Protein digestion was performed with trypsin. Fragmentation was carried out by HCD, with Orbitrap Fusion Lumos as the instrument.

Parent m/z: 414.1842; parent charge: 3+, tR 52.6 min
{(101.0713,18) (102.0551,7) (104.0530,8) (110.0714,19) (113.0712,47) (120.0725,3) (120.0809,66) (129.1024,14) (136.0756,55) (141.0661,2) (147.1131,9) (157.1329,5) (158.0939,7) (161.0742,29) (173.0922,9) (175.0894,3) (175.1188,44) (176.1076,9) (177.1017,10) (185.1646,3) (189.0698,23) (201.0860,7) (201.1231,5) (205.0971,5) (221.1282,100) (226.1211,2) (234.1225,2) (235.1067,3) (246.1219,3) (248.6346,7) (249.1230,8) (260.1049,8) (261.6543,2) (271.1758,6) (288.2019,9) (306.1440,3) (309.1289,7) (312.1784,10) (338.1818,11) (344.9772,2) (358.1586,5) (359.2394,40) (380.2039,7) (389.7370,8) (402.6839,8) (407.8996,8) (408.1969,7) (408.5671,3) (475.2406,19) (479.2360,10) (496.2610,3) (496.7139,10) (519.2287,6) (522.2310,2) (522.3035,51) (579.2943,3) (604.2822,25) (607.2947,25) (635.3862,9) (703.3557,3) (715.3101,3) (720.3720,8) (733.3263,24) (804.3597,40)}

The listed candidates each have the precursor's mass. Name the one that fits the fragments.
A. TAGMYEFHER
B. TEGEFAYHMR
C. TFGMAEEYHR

TFGMAEEYHR, listed as C.

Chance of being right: 0.99
What each peak is: y(1) at 175.12, y(2) at 312.18, y(3) at 475.24, y(4) at 604.28, y(5) at 733.33, y(6) at 804.36, y(6)++ at 402.68, y(8)++ at 496.71, b(2) at 249.12, b(3) at 306.14, y(1)-NH3 at 158.09, y(5)-H2O at 715.31, y(5)-H2O++ at 358.16, a(2) at 221.13, internal-GM-CO at 161.07, internal-AE-CO at 173.09, internal-FG-CO at 177.10, internal-GM at 189.07, internal-AE at 201.09, internal-FG at 205.10, internal-GMA at 260.10, E immonium at 102.06, M immonium at 104.05, H immonium at 110.07, F immonium at 120.08, Y immonium at 136.08